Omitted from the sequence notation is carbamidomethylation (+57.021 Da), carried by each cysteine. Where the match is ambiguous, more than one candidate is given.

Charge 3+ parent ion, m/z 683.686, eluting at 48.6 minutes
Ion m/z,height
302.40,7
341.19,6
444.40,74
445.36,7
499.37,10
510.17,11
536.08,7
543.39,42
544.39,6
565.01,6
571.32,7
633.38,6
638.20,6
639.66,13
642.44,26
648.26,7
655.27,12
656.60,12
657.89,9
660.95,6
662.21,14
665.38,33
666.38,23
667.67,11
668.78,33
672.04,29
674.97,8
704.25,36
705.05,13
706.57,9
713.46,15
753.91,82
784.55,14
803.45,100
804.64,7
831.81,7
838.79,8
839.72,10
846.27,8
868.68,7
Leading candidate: LAADGPIPCVN[Deamidated]GVAAVVPGDR
Reliability: 85%
PTMs: deamidation on N11; Theoretical neutral mass: 2048.0361 Da; Backbone bonds with an ion: 7 of 20; Observed mass: 2048.036 Da; Order not fixed by the main ion series: L1-I7, C9-V13, P18-R21
Peak identities: 444.40 -> y4; 445.36 -> y4 M+1; 543.39 -> y5; 544.39 -> y5 M+1; 633.38 -> b13++; 642.44 -> y6; 657.89 -> y13++; 668.78 -> b14++; 704.25 -> b15++; 706.57 -> y14++; 713.46 -> y7; 753.91 -> b16++; 784.55 -> y8; 803.45 -> b17++

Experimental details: Organism of origin: Verticillium longisporum. Recorded for this sample: strain: Vl43; material: culture supernatant (exoproteome); medium: simulated xylem medium; time: 4 days in test medium after 4 days pre-culture. Peptides were generated by digestion with trypsin. For these measurements the instrument was LTQ Orbitrap Velos and fragmentation was done by CID. The fragment scans are low resolution (about ±0.5 m/z).